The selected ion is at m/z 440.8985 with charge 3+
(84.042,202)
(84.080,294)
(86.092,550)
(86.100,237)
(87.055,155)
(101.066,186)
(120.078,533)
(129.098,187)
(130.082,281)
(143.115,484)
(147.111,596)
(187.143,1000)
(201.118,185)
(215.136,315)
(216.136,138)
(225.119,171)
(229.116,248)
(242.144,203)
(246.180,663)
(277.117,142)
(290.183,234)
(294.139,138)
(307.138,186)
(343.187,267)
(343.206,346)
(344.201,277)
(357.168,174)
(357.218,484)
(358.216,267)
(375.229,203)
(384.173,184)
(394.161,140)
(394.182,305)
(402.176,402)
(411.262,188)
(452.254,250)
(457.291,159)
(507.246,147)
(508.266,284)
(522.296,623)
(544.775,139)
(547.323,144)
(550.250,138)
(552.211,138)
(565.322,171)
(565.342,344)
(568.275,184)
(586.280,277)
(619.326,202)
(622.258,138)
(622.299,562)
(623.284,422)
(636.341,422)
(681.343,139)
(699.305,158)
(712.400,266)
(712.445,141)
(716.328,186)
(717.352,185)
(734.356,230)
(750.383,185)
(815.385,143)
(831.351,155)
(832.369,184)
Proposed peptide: TLQLDNNFEVK
Conf.: confident, 99%
Chemical formula: C58H93N15O20 | Monoisotopic mass: 1319.6721 Da | Matched intensity: 34% | Backbone bonds with an ion: 8 of 10 | From protein: Pre-mRNA-processing factor 19 (PRPF19, Q9UMS4) | Protein's organism: Homo sapiens | Measured neutral mass: 1319.674 Da | Order not fixed by the main ion series: T1-L2, L4-D5
Fragment annotation:
147.11 y1
246.18 y2
375.23 y3
522.30 y4
636.34 y5
750.38 y6
215.14 b2
343.21 b3
357.22 y3-H2O
544.78 y9-H2O++
187.14 a2
86.10 immonium L/I
87.06 immonium N
120.08 immonium F

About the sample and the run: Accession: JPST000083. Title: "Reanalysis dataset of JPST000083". The sample comes from Homo sapiens. The sample: strain: 414C2 induced pluripotent stem cell line; material: cells. Peptides were produced with trypsin as the protease. MS/MS acquired on TripleTOF 5600.